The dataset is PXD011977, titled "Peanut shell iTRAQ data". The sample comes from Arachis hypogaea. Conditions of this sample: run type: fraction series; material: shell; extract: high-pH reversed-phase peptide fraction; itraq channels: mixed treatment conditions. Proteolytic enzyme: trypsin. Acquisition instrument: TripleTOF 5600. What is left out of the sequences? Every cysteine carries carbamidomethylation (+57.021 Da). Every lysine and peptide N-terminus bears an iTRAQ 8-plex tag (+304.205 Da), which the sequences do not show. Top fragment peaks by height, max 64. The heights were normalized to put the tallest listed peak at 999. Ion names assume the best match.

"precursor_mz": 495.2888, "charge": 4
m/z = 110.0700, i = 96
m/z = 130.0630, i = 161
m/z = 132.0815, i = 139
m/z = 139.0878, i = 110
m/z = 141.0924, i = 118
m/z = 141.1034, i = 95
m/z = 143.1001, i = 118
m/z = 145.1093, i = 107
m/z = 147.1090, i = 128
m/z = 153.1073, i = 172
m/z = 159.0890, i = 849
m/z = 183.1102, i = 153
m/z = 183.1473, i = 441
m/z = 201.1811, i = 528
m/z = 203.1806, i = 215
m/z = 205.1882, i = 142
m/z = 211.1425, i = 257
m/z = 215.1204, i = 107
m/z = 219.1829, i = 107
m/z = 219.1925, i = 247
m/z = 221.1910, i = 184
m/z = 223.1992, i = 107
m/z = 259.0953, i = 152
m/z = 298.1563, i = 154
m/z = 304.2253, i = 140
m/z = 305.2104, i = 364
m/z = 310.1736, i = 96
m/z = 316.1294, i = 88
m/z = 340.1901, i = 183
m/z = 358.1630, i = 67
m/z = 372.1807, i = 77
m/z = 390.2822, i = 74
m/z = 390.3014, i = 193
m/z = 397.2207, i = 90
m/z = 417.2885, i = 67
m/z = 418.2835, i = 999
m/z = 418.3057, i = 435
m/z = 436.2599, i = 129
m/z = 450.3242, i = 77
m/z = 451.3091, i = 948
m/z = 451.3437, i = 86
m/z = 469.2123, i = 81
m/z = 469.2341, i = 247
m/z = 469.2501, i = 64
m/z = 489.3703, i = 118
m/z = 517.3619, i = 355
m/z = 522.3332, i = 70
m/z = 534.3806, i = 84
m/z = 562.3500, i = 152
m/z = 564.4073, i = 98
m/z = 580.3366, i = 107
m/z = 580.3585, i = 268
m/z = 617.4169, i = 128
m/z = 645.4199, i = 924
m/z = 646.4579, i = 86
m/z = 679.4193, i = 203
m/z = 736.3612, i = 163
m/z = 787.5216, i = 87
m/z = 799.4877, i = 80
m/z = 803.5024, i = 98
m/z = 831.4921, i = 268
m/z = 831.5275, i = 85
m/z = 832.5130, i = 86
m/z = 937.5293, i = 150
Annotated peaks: {"y1+ +K": 451.3091, "y2+ +E": 580.3585, "y3+ +V": 679.4193, "y5+ +EE": 937.5293, "y5++": 469.2501, "b2+ +LV": 517.3619, "b3+ +Q": 645.4199, "b4+ +W": 831.4921, "y2-H2O+": 562.3500, "a1+": 390.3014, "a2+": 489.3703, "a3+": 617.4169, "a4+": 803.5024, "WPI internal": 397.2207, "imm(W)": 159.0890, "tag ion": 305.2104}
Shortlist:
1. LVQWPIEEVEK (high)
Cleavages seen: 7 of 10; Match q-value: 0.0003; Order taken from the database: L1-V2, P5-I6